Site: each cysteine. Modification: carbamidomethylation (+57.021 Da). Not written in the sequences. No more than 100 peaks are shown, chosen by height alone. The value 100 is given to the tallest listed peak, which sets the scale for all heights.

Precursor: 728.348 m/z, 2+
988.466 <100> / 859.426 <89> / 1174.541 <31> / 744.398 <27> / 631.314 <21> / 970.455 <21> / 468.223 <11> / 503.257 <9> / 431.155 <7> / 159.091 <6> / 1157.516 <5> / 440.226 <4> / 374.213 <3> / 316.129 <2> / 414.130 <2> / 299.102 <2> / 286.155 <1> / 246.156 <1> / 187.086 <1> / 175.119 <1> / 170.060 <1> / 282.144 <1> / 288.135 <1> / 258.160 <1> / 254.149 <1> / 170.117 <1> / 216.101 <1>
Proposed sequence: [Gln->pyro-Glu]-QAVWEDLQEQAR (99%)
Modified residues: cyclisation to pyroglutamate on the N-terminus | Molecular formula: C63H94N18O22 | Theoretical neutral mass: 1454.6790 Da | Protein match: Uncharacterized protein (LOC112279995, A0A2K1KUS0) | Location: 691-702 | Taxon: Physcomitrium patens | Neutral mass: 1454.681 Da | Order not shown by the fragments: Q1-V3
Identified fragments: 175.119 (y1) | 246.156 (y2) | 374.213 (y3) | 503.257 (y4) | 631.314 (y5) | 744.398 (y6) | 859.426 (y7) | 988.466 (y8) | 1174.541 (y9) | 282.144 (b3) | 468.223 (b4) | 970.455 (y8-H2O) | 1157.516 (y9-NH3) | 254.149 (a3) | 440.226 (a4) | 258.160 (int. VW-CO) | 286.155 (int. VW) | 288.135 (int. WE-CO) | 316.129 (int. WE) | 431.155 (int. WED) | 159.091 (imm(W))

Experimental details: Organism of origin: Physcomitrium patens. Digestion of the proteins employed trypsin. The mass spectrometer used for acquisition was LTQ Orbitrap Velos.